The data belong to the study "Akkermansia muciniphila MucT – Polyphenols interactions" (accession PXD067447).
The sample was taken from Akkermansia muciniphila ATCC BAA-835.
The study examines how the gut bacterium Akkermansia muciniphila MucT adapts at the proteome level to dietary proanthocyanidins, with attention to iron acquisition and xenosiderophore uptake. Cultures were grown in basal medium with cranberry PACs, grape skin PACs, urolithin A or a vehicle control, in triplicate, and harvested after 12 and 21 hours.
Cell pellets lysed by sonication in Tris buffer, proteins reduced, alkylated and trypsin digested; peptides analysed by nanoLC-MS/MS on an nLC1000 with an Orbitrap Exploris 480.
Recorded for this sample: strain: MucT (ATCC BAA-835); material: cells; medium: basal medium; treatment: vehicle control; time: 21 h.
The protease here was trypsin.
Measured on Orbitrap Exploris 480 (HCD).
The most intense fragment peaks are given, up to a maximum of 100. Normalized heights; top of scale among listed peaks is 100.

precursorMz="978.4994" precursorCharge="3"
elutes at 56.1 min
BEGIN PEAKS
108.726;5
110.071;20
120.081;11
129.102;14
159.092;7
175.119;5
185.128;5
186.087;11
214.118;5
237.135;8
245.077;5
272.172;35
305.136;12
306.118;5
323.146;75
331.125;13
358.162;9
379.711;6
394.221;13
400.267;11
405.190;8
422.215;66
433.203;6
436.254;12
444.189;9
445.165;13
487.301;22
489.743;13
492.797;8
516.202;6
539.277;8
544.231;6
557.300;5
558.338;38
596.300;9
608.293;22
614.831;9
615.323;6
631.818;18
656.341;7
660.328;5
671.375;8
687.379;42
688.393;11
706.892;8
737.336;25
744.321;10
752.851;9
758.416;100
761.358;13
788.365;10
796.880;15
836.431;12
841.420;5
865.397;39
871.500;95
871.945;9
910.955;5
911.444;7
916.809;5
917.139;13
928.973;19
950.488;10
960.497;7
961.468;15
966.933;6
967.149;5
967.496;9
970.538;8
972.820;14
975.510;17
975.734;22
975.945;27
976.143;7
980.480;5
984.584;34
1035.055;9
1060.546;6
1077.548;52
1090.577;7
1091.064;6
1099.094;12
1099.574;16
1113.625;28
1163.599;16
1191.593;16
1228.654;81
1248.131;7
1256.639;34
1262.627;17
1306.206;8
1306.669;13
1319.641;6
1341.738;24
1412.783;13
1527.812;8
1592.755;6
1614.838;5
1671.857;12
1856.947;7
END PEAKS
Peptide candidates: {"ANHVWEQLVNAGSDAIDEIIAEASKPR": "99%"}
Mods: none
Monoisotopic mass: 2932.4679 Da
Matched intensity: 81%
Bond coverage: 25 of 26
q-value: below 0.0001
Source protein: Vitamin B12-dependent ribonucleotide reductase (Amuc_1970, B2UNR7)
Position in protein: 938-964
Species: Akkermansia muciniphila
Order taken from the database: A1-N2
Labelled peaks:
m/z 110.071: imm(H)
m/z 159.092: imm(W)
m/z 175.119: y1
m/z 185.128: AI internal
m/z 186.087: b2
m/z 214.118: VN internal
m/z 237.135: HV internal
m/z 245.077: DE internal
m/z 272.172: y2
m/z 305.136: b3-H2O
m/z 306.118: b3-NH3
m/z 323.146: b3
m/z 331.125: AGSD internal
m/z 358.162: IDE internal
m/z 379.711: y7++
m/z 394.221: a4
m/z 400.267: y3
m/z 405.190: b4-NH3
m/z 422.215: b4
m/z 433.203: b7++
m/z 436.254: y8++
m/z 444.189: WEQ internal
m/z 487.301: y4
m/z 489.743: b8++
m/z 492.797: y9++
m/z 539.277: b9++
m/z 558.338: y5
m/z 596.300: b10++
m/z 608.293: b5
m/z 614.831: y11++
m/z 631.818: b11++
m/z 660.328: b12++
m/z 671.375: y12++
m/z 687.379: y6
m/z 706.892: y13++
m/z 737.336: b6
m/z 752.851: b14-NH3++
m/z 758.416: y7
m/z 761.358: b14++
m/z 788.365: b15-NH3++
m/z 796.880: b15++
m/z 836.431: y16++
m/z 865.397: b7
m/z 871.500: y8
m/z 871.945: y17++
m/z 916.809: y25+++
m/z 917.139: y25+++ 13C
m/z 928.973: y18++
m/z 966.933: b18-NH3++
m/z 972.820: p-NH3+++
m/z 984.584: y9
m/z 1035.055: y20++
m/z 1077.548: b9
m/z 1113.625: y10
m/z 1163.599: y22++
m/z 1191.593: b10
m/z 1228.654: y11
m/z 1248.131: y23-NH3++
m/z 1256.639: y23++
m/z 1262.627: b11
m/z 1319.641: b12
m/z 1341.738: y12
m/z 1412.783: y13
m/z 1527.812: y14
m/z 1592.755: b15
m/z 1614.838: y15
m/z 1671.857: y16
m/z 1856.947: y18